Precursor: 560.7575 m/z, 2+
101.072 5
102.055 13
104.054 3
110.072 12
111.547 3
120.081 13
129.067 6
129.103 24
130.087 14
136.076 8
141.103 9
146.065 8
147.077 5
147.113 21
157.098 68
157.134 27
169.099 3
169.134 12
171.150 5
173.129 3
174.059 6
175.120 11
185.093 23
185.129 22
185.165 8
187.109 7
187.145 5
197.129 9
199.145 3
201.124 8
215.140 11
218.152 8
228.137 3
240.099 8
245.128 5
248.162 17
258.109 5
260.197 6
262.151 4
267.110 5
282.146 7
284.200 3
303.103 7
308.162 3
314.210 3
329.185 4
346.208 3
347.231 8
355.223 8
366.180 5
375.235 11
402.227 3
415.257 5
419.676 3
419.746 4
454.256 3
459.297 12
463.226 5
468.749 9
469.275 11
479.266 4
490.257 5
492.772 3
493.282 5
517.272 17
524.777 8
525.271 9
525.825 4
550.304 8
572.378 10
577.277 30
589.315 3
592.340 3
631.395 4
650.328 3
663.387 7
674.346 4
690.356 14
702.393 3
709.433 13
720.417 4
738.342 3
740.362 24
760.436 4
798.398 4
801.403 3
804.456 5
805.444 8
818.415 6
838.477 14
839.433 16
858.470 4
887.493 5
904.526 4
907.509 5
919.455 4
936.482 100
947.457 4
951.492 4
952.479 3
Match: (ac)-MEQINSNSR [90%]
Modifications: acetylation on the N-terminus; Elemental formula: C43H73N15O18S; Bond coverage: 7 of 8; Species: Saccharomyces cerevisiae; Measured neutral mass: 1119.500 Da; Residues whose order the peaks leave open: S6-N7
Explained peaks: Q immonium (101.072), E immonium (102.055), M immonium (104.054), a1 (146.065), b1 (174.059), y1 (175.120), y2-NH3 (245.128), y2 (262.151), b2 (303.103), y4 (463.226), y5 (577.277), y6 (690.356), y7 (818.415), y8 (947.457)

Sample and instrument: Sample species: Saccharomyces cerevisiae. Recorded for this sample: material: mitochondria; genotype: wild type; method: Orbitrap Exploris 480, DDA positive mode. Digest: trypsin. The fragments were produced by HCD.